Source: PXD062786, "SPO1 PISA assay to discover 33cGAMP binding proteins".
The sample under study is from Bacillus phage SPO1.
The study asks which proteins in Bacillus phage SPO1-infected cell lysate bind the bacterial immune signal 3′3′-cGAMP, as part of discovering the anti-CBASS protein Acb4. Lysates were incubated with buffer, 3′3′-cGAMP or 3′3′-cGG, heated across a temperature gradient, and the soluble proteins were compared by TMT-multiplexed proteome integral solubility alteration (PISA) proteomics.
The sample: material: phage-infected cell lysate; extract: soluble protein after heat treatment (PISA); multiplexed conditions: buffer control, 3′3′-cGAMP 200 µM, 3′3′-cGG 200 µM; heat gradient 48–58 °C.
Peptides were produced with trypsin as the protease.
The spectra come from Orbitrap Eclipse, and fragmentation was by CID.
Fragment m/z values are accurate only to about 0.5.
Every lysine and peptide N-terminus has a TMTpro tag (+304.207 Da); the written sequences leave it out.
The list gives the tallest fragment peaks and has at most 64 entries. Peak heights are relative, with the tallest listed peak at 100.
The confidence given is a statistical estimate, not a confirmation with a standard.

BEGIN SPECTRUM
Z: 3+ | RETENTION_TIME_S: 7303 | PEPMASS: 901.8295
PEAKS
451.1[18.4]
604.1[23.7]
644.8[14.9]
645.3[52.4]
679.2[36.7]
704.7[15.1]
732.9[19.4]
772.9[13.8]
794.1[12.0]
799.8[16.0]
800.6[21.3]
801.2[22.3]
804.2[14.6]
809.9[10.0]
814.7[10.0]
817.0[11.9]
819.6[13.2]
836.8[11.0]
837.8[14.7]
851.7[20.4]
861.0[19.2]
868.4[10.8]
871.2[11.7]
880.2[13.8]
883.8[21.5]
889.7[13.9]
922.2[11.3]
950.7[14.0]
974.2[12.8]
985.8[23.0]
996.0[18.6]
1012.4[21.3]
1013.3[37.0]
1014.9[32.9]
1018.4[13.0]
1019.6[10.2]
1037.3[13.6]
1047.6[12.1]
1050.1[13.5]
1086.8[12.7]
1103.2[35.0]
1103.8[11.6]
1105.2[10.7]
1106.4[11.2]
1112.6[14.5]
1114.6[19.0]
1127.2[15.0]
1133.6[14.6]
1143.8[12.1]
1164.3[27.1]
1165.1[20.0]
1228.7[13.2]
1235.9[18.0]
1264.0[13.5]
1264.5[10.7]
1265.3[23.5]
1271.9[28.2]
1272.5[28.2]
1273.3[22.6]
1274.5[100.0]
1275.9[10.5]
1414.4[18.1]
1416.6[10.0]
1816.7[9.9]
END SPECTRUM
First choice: AVEEAGIEPVDRPEIDVEK [0.99]
Mods: only the fixed ones; Chemical formula: C106[13C]14H197N25[15N]4O40; Matched intensity: 39%; Bonds covered: 11 of 18; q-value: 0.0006; Observed mass: 2702.467 Da; Order taken from the database: V2-E3, P9-D11, R12-I15, V17-E18
Peak annotations: y1 = 451.1, y3 = 679.2, y4 = 794.1, y8^2 = 645.3, y11^2 = 801.2, y13^2 = 922.2, y14^2 = 950.7, y15^2 = 985.8, y18^2 = 1164.3, b3 = 604.1, b5 = 804.2, b6 = 861.0, b7 = 974.2, b8 = 1103.2, b11 = 1414.4, b16^2 = 1013.3, b18^2 = 1127.2, y6-H2O = 1018.4, y8-NH3 = 1272.5, b14-H2O^2 = 889.7, y8-NH3+i = 1273.3